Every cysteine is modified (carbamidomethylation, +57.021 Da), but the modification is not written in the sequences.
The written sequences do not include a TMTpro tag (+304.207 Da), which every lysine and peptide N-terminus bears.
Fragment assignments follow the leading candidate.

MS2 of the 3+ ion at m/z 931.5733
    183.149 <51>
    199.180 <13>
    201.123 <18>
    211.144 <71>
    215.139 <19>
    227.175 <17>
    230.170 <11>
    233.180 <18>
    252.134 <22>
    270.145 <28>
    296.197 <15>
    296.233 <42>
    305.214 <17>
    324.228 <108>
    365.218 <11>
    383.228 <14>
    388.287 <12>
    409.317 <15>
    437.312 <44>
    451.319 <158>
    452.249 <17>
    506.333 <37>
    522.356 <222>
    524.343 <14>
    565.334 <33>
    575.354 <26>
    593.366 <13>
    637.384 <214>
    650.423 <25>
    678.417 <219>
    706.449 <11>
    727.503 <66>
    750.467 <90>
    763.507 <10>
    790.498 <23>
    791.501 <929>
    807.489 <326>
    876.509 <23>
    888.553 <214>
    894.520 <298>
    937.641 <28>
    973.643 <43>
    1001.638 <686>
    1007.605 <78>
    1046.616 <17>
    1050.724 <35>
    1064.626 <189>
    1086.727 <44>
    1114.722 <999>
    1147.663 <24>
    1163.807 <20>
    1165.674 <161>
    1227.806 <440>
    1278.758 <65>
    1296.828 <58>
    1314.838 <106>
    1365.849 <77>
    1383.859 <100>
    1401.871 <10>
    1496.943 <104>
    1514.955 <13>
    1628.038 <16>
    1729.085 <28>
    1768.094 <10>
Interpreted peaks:
183.149 int LP-CO
199.180 int LI-CO
201.123 int IS
211.144 int LP
215.139 int IT
227.175 int LI
305.214 cleaved tag
324.228 int ILP
437.312 int LILP
451.319 y1
452.249 b1
522.356 y2
524.343 int PLIIS
565.334 b2
637.384 y3
650.423 a3
678.417 b3
727.503 b4-CH4SO
750.467 y4
763.507 a4
791.501 b4
807.489 y5
876.509 y6-H2O
888.553 b5
894.520 y6
937.641 b6-CH4SO
973.643 a6
1001.638 b6
1007.605 y7
1046.616 y8-H2O
1050.724 b7-CH4SO
1064.626 y8
1086.727 a7
1114.722 b7
1147.663 y9-H2O
1163.807 b8-CH4SO
1165.674 y9
1227.806 b8
1278.758 y10
1296.828 b9-H2O
1314.838 b9
1383.859 b10-H2O
1401.871 b10
1496.943 b11-H2O
1514.955 b11
1628.038 b12
1729.085 b13
1768.094 b14-H2O
Possible identities:
* M[+15.9949]LILPLIISSLITGLSGLDAK	near certain, 99%
PTMs: oxidation on M1; Formula: C116[13C]14H228N24[15N]4O35S; Theoretical neutral mass: 2791.6994 Da; Mass error: -0.5 ppm; Bond coverage: 20 of 20; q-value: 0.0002; Stretches of unproven order: none

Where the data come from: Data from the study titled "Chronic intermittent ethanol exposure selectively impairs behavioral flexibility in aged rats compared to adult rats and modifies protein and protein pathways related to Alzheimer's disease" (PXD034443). Taxon: Rattus norvegicus. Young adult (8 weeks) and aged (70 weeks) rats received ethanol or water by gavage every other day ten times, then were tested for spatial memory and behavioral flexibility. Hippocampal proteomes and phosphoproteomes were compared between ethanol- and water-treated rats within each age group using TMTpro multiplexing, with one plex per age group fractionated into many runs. Sample details: material: hippocampus; time: young adult (8 weeks old at start); tmt mix: ethanol gavage and water gavage rats; fraction: 21. Peptides were generated by digestion with trypsin. The instrument in this experiment was Q Exactive HF.